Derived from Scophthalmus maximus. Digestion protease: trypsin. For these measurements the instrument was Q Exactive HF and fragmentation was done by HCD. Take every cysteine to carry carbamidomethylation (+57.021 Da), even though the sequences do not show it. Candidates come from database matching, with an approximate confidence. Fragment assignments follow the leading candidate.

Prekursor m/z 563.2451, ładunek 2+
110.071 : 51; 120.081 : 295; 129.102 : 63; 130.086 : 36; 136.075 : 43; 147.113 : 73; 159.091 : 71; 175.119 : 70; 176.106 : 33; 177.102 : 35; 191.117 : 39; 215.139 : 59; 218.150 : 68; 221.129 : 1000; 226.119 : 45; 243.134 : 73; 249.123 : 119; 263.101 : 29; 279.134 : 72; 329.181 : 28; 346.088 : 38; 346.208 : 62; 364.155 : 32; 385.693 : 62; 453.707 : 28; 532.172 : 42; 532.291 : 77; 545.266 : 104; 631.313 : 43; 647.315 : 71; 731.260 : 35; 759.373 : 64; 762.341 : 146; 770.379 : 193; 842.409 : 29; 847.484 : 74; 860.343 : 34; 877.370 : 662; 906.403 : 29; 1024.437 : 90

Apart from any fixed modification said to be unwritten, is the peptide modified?
No, none.

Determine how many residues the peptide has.
A total of 9 residues.

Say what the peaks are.
147.113 y1 +K; 218.150 y2 +A; 346.208 y3 +Q; 532.291 y4 +W; 647.315 y5 +D; 762.341 y6 +D; 877.370 y7 +D; 1024.437 y8 +F; 249.123 b2 +TF; 129.102 y1-H2O; 130.086 y1-NH3; 329.181 y3-NH3; 860.343 y7-NH3; 221.129 a2; 263.101 internal FD; 346.088 internal DDD; 532.172 internal DDDW; 120.081 imm F; 159.091 imm W

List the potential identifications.
TFDDDWQAK - very high, 99%